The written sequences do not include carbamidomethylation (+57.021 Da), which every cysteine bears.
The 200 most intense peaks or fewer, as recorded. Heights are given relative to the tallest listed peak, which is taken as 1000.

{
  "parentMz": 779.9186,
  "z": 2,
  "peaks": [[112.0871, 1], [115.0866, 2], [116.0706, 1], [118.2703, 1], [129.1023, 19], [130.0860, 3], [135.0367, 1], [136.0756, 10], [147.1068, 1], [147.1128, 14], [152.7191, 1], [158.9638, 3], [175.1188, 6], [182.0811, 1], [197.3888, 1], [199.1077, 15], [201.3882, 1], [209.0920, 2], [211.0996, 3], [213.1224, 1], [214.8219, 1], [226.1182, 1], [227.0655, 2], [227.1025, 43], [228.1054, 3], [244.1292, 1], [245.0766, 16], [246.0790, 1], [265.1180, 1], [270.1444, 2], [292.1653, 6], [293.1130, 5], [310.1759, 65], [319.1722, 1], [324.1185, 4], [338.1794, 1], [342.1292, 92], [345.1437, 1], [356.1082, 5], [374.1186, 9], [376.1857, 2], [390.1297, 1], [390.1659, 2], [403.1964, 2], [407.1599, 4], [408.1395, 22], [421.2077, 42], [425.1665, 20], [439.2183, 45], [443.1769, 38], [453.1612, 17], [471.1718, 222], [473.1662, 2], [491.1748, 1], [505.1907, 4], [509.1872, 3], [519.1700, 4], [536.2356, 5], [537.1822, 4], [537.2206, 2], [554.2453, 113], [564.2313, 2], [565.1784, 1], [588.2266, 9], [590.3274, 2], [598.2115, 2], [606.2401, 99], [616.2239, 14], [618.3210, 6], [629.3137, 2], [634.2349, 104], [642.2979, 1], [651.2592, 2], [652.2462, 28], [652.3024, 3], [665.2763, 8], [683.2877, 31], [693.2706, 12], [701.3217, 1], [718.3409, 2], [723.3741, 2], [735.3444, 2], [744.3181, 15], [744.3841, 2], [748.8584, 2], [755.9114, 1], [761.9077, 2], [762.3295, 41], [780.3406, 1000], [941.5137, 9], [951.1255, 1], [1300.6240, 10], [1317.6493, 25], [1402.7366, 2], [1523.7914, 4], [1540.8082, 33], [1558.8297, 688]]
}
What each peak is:
R-NH3 immonium	112.0871
y1	175.1188
y3	319.1722
a5	590.3274
b5	618.3210
y13++	723.3741
y9	941.5137
y12-NH3	1300.6240
y12	1317.6493
parent	1558.8297
Peptide candidates:
#1 IKPQEGPVQIQGSR with a sodium ion in place of a proton (+21.982 Da) (unlocalised): 0.40

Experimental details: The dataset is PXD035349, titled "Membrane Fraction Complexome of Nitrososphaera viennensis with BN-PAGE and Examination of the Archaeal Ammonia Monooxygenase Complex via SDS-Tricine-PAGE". Sample origin: Nitrososphaera viennensis EN76. Membrane fractions were isolated by ultracentrifugation, solubilised with DDM and separated by 3-12% BN-PAGE or 15% SDS-Tricine-PAGE. Gel bands were reduced, alkylated and digested with trypsin, chymotrypsin or GluC, then desalted on C18 StageTips. Analysis by nanoLC-MS/MS on a Q Exactive HF-X with HCD. Sample details: strain: EN76; material: membrane fraction; medium: freshwater medium with ammonium chloride and pyruvate; setting: continuous bioreactor culture; extract: n-dodecyl-beta-D-maltoside solubilised membrane proteins, gel bands. Enzyme used for proteolysis: trypsin. Where isotope peaks gave a fragment's charge, it was converted to its singly charged m/z.